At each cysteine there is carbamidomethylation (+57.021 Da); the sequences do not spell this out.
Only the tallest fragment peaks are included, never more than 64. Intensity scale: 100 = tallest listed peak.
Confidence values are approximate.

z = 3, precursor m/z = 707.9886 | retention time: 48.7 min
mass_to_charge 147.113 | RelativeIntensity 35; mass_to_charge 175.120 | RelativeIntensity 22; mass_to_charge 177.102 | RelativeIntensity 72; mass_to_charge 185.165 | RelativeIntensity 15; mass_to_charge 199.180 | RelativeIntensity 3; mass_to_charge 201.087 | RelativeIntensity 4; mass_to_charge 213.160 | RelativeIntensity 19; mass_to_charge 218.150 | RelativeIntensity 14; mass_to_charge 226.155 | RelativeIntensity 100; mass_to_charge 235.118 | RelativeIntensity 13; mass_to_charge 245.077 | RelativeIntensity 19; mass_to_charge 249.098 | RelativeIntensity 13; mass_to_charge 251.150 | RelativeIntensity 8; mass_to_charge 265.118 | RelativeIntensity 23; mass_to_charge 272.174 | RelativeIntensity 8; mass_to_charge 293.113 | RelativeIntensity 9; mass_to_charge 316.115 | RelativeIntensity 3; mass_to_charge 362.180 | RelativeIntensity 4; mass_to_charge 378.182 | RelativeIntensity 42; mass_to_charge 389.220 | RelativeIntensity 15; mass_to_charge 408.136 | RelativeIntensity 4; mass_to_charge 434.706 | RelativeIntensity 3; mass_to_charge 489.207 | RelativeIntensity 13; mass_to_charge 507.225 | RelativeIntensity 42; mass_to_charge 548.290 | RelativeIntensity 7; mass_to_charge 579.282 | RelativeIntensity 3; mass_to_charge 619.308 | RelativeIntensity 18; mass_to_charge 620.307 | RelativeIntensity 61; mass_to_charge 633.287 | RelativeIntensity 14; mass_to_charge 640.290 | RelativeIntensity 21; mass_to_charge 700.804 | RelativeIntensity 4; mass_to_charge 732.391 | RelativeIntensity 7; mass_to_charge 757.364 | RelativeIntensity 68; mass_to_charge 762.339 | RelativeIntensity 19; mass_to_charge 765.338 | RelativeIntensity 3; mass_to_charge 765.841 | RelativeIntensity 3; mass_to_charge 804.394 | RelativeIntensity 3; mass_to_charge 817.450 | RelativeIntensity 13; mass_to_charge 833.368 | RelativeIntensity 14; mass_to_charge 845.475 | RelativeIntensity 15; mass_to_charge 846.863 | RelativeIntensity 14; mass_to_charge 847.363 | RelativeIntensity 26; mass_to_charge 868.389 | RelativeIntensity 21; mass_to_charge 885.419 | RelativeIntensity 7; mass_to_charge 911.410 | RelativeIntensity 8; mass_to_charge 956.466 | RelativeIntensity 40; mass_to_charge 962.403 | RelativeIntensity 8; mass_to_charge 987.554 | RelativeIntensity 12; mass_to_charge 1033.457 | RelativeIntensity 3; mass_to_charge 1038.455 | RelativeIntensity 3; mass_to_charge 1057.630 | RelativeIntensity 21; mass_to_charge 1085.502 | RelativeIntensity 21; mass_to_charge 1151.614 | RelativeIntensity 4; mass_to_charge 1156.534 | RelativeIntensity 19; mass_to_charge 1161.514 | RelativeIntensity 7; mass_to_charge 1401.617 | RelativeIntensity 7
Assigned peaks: y(1) (147.113) | a(2) (177.102) | internal-EA (201.087) | y(2) (218.150) | internal-PK (226.155) | internal-ED (245.077) | internal-HL (251.150) | internal-YE-CO (265.118) | internal-YE (293.113) | internal-DEA (316.115) | y(3) (378.182) | internal-PKY (389.220) | y(7)-NH3 2+ (434.706) | y(4)-H2O (489.207) | y(4) (507.225) | y(5) (620.307) | internal-PKYED (633.287) | y(12) 2+ (700.804) | y(6) (757.364) | y(13) 2+ (765.338) | y(13) 2+ isotope (765.841) | y(14) 2+ (846.863) | y(14) 2+ isotope (847.363) | y(7)-NH3 (868.389) | y(7) (885.419) | y(8) (956.466) | y(9) (1085.502) | y(10) (1156.534)
Call: GFPKYEDEAEAQHLECAK - 99%
Formula: C92H136N24O32S | Error: -1.6 ppm | Intensity explained: 70% | Bonds covered: 13 of 17

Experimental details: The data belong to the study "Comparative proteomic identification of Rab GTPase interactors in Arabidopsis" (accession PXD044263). Sample species: Arabidopsis thaliana. Experimental condition: strain: Col-0; material: roots; treatment: naphthyl acetic acid; dose: 5 µM; time: 3 days after treatment (17 days growth); medium: 0.3x Murashige and Skoog, 1% sucrose, liquid; extract: anti-GFP co-immunoprecipitation of crosslinked microsomes. Protease for the digest: trypsin. Recorded on Q Exactive.